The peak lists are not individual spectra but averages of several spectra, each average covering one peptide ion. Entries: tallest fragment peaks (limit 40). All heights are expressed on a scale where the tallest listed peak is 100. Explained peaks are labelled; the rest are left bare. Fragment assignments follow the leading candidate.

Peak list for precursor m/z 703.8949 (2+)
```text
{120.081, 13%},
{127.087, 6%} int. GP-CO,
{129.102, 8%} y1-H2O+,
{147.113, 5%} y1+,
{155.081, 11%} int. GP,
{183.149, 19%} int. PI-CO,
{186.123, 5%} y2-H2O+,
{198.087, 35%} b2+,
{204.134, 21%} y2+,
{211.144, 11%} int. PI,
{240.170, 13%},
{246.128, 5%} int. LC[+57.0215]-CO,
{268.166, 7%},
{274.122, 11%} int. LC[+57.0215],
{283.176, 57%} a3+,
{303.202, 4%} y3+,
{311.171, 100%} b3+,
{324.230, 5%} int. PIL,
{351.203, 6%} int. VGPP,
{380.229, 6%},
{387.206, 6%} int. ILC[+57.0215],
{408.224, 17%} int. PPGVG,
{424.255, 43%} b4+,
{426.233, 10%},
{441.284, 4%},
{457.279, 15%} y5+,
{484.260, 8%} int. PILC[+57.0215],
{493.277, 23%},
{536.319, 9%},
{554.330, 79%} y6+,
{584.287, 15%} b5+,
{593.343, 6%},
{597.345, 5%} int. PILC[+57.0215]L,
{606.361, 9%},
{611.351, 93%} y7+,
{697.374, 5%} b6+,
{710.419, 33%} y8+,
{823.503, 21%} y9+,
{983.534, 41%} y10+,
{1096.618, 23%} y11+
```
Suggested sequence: [+43.0058]-GPILC[+57.0215]LVGPPGVGK
Match confidence: 0.99
Mods: carbamylation on the N-terminus and carbamidomethylation on C5; Chemical formula: C63H107N17O17S; Residues whose order the peaks leave open: G1-P2, P10-G11

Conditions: Sample organism: Escherichia coli. Peptide fragmentation: HCD.